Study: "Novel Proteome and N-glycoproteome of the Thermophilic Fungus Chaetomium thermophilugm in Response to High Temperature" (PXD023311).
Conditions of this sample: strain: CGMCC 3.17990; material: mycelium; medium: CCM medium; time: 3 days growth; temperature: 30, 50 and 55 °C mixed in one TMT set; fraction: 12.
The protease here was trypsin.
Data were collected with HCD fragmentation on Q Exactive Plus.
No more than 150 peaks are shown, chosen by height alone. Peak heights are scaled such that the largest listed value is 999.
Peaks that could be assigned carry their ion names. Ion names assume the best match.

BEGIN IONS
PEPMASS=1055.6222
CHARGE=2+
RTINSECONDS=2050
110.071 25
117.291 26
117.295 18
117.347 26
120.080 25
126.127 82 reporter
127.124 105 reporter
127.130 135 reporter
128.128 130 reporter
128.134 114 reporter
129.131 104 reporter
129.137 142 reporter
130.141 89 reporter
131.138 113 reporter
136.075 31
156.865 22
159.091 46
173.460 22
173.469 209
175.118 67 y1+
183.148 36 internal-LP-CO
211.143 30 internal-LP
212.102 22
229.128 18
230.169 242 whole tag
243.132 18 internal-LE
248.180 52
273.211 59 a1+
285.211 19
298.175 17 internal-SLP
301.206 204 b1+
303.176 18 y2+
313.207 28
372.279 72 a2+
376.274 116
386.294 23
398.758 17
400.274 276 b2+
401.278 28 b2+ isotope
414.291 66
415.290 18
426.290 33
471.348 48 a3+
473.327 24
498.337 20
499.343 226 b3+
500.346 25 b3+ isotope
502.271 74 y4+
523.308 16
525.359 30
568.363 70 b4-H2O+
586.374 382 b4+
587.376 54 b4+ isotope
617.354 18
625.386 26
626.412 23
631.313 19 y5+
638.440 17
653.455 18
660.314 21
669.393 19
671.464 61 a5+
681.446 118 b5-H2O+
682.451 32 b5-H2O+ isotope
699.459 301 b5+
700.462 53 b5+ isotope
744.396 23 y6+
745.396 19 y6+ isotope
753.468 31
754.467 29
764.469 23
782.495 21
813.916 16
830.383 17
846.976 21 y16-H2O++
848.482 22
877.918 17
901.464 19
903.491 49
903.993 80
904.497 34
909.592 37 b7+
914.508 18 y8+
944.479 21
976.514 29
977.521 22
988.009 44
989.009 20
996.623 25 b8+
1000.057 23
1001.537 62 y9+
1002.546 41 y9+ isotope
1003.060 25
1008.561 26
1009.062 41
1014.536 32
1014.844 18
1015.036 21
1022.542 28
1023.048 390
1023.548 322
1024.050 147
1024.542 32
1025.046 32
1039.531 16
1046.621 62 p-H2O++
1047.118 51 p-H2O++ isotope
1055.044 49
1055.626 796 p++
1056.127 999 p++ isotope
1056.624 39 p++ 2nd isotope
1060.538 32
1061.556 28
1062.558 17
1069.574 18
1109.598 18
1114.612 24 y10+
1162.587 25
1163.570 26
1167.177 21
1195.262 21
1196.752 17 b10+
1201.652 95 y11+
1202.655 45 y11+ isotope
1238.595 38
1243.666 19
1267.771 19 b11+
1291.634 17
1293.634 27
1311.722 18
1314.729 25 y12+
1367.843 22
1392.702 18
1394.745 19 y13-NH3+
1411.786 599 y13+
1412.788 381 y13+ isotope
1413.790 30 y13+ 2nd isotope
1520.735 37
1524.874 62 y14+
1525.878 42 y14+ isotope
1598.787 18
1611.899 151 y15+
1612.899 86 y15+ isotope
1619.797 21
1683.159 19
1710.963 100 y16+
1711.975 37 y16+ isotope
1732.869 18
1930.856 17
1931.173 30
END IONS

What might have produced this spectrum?
[TMT6plex]-AVVSLPISLSAVLEAQQR
Chance of being right: 0.99

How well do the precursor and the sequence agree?
Theoretical m/z 1055.6253; mass error -2.9 ppm.

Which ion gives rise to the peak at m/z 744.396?
The peak at m/z 744.396 comes from y6+, that is, the last 6 residues (LEAQQR), charge 1+.

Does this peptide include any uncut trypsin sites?
Missed sites: 0.